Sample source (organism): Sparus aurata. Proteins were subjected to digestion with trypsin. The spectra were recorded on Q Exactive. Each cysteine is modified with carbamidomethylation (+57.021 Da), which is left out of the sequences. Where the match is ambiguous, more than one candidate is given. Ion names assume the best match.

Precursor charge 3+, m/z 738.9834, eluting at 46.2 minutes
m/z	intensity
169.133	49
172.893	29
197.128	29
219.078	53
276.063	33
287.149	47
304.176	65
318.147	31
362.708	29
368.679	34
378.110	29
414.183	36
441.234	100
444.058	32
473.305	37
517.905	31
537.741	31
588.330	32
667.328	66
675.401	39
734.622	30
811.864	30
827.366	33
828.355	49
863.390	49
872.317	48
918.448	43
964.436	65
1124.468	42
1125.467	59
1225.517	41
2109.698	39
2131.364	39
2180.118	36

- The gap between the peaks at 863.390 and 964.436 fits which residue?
  A difference of 101.046 is observed; it matches threonine (T), residue mass 101.048.

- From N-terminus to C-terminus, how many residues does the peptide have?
  Its length is 17 residues.

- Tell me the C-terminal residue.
  K = lysine.

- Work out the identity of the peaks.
  276.063,DC internal
287.149,b(2)-NH3
304.176,b(2)
414.183,b(6)++
441.234,b(3)
473.305,y(4)
588.330,y(5)
667.328,b(5)
827.366,b(6)
863.390,y(7)
964.436,y(8)
1124.468,y(9)
1225.517,y(10)

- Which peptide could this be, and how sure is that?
  FRHPECYTCTDCDVNLK (confidence 0.99)

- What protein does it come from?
  PDZ and LIM domain 1 (elfin) (PDLIM1, A0A671XU00), residues 271 to 287.

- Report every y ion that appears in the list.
  y4, y5, y7, y8, y9 and y10.

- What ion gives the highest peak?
  Peak m/z 441.234 -> b(3): the first 3 residues (FRH), charge 1+.

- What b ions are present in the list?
  b2, b3, b5 and b6.